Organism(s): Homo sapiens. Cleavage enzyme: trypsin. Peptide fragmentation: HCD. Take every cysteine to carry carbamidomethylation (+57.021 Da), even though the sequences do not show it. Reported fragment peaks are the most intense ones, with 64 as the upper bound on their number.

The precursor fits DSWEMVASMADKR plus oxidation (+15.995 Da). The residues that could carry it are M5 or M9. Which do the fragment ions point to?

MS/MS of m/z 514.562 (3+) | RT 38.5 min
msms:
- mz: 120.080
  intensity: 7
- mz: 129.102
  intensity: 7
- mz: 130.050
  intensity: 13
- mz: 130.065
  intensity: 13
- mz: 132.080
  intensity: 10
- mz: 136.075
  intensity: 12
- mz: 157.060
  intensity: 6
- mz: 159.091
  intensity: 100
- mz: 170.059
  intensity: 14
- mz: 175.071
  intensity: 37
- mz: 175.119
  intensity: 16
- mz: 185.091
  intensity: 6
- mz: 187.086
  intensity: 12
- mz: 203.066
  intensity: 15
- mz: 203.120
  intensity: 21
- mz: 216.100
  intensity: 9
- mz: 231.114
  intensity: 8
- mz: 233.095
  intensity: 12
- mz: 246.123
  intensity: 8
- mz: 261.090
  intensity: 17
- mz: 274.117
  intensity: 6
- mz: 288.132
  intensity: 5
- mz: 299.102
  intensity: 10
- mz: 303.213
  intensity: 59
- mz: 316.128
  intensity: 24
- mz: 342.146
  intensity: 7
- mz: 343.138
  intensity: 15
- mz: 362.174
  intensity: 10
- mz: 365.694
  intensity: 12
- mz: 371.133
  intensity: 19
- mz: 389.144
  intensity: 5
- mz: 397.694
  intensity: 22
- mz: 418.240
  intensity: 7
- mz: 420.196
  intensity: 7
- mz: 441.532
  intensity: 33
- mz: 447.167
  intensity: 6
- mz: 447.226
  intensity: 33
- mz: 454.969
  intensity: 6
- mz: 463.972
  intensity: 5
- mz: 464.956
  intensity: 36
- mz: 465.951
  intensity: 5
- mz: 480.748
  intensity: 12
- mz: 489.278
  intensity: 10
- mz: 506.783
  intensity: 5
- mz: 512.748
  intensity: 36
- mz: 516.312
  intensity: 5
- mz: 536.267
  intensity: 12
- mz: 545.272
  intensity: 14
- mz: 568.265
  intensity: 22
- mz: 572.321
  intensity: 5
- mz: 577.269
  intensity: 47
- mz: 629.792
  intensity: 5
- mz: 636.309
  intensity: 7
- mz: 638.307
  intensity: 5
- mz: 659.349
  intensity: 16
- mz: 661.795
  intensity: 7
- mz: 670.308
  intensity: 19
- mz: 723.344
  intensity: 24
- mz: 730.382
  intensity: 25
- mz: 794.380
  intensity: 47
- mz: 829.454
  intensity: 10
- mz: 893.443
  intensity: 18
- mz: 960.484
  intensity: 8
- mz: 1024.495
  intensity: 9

Answer: M9 (DSWEMVASM[Oxidation]ADKR). For y8++ at 447.226, y6 at 723.344 and y7 at 794.380, M9 gives a match and placement on M5 gives none.

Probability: 99%
Annotation: [(159.091, "Imm-W"), (175.071, "a2"), (175.119, "y1"), (203.066, "b2"), (203.120, "internal-MV-CO"), (231.114, "internal-MV"), (233.095, "internal-EM-CO"), (246.123, "internal-SW-CO"), (261.090, "internal-EM"), (274.117, "internal-SW"), (288.132, "internal-WE-CO"), (303.213, "y2"), (316.128, "internal-WE"), (362.174, "y6++"), (365.694, "y7-CH4SO++"), (371.133, "b3-H2O"), (389.144, "b3"), (397.694, "y7++"), (418.240, "y3"), (447.167, "internal-WEM"), (447.226, "y8++"), (480.748, "y9-CH4SO++"), (489.278, "y4"), (512.748, "y9++"), (545.272, "y10-CH4SO++"), (568.265, "y10-H2O++"), (577.269, "y10++"), (636.309, "y5"), (638.307, "y11-CH4SO++"), (659.349, "y6-CH4SO"), (661.795, "y11-NH3++"), (670.308, "y11++"), (723.344, "y6"), (730.382, "y7-CH4SO"), (794.380, "y7"), (829.454, "y8-CH4SO"), (893.443, "y8"), (960.484, "y9-CH4SO"), (1024.495, "y9")]